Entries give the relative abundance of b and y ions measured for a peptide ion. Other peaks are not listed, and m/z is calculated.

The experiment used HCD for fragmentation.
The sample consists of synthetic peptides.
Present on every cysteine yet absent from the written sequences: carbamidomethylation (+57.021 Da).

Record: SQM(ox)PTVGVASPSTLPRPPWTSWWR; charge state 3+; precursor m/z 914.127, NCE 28
1189.624 <100%> (y21^2)
1041.039 <85%> (y18^2)
1190.591 <80%> (b22^2)
216.098 <33%> (b2)
363.133 <28%> (b3)
962.995 <23%> (y16^2)
927.476 <15%> (y15^2)
1090.574 <13%> (y19^2)
883.960 <13%> (y14^2)
1012.529 <10%> (y17^2)
1263.142 <7%> (y22^2)
660.302 <6%> (b6)
1141.097 <5%> (y20^2)
175.119 <5%> (y1)
816.392 <3%> (b8)
684.852 <3%> (y10^2)

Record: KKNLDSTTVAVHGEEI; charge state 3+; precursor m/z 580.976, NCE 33
129.102 <100%> (b2^2)
754.373 <89%> (y7)
584.267 <68%> (y5)
132.102 <68%> (y1)
805.413 <54%> (b15^2)
853.441 <42%> (y8)
740.891 <40%> (b14^2)
599.351 <34%> (b5)
683.336 <28%> (y6)
787.431 <26%> (b7)
888.479 <25%> (b8)
954.489 <23%> (y9)
686.383 <19%> (b6)
676.370 <18%> (b13^2)
1157.652 <17%> (b11)
484.324 <14%> (b4)
257.197 <13%> (b2)
647.859 <11%> (b12^2)
987.547 <8%> (b9)
394.219 <8%> (b7^2)
444.743 <7%> (b8^2)
186.124 <5%> (b3^2)

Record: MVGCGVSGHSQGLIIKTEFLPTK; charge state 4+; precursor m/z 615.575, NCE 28
743.728 <100%> (y21^3)
776.751 <19%> (y22^3)
671.377 <19%> (y19^3)
231.116 <19%> (b2)
928.517 <13%> (y17^2)
345.213 <9%> (y3)
619.347 <8%> (y17^3)
835.456 <8%> (y7)
738.047 <6%> (b21^3)
724.721 <5%> (y20^3)
1006.562 <5%> (y19^2)
147.113 <5%> (y1)
652.370 <4%> (y18^3)
963.551 <4%> (y8)
885.001 <3%> (y16^2)
787.961 <3%> (y14^2)
288.138 <3%> (b3)
771.729 <3%> (b22^3)
1076.635 <2%> (y9)
538.821 <2%> (y9^2)
482.279 <2%> (y8^2)
248.160 <1%> (y2)
448.168 <1%> (b4)

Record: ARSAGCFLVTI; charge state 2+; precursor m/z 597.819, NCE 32
863.419 <100%> (b8)
962.488 <73%> (b9)
233.150 <71%> (y2)
750.335 <69%> (b7)
603.267 <24%> (b6)
132.102 <17%> (y1)
375.671 <13%> (b7^2)
432.213 <8%> (b8^2)
532.271 <7%> (b10^2)
1063.535 <7%> (b10)
302.137 <7%> (b6^2)

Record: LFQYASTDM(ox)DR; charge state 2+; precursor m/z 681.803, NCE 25
974.388 <100%> (y8)
811.325 <78%> (y7)
740.288 <74%> (y6)
389.218 <53%> (b3)
1102.447 <45%> (y9)
551.727 <40%> (y9^2)
261.160 <32%> (b2)
653.256 <23%> (y5)
625.261 <14%> (y10^2)
623.319 <13%> (b5)
552.282 <11%> (b4)
552.208 <11%> (y4)
437.181 <7%> (y3)
175.119 <5%> (y1)
1249.515 <5%> (y10)
406.166 <3%> (y7^2)
710.351 <3%> (b6)
370.648 <2%> (y6^2)
290.146 <2%> (y2)